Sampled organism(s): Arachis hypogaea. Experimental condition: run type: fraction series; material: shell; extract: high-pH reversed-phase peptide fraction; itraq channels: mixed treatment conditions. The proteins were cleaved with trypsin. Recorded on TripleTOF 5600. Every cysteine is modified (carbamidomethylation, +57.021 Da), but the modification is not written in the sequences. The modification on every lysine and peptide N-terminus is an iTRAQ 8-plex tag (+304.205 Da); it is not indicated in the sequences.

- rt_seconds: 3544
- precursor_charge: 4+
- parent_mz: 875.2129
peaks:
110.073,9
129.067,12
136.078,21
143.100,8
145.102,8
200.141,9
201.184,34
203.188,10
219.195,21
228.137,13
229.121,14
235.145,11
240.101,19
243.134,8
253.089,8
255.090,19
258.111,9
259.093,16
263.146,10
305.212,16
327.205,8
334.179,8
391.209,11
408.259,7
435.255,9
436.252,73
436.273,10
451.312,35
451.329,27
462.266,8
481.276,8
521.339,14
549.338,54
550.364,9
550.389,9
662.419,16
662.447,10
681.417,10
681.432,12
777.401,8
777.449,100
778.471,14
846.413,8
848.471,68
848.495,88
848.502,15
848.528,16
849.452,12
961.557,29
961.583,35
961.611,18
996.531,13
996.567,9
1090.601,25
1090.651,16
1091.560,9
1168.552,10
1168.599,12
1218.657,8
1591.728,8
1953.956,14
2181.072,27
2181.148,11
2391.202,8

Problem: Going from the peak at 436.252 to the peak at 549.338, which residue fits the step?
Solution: Gap: 113.086 | Match: leucine or isoleucine (L/I) | Residue mass: 113.084

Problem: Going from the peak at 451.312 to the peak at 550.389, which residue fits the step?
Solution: That is a gap of 99.077, so it matches valine (V) (residue mass 99.068).

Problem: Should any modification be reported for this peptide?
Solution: Yes, report deamidation on N21.

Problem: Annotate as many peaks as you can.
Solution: immonium H 110.07 | immonium Y 136.08 | int IE 243.13 | intact tag 305.21 | int VGGI 327.21 | a1+ 408.26 | b1+ 436.25 | y1+ 451.31 | a2+ 521.34 | b2+ 549.34 | y2+ 550.39 | b3+ 662.42 | y3+ 681.43 | b4+ 777.45 | y13++ 846.41 | b5+ 848.50 | b6+ 961.56 | y6+ 996.53 | b7+ 1090.60 | y8+ 1168.60 | b8+ 1218.66 | y15+ 1953.96 | y18+ 2181.07 | y20-NH3+ 2391.20

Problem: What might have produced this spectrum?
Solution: MILDAIEQVGGIYVVTADHGN[Deamidated]AEDMVK [high, 95%]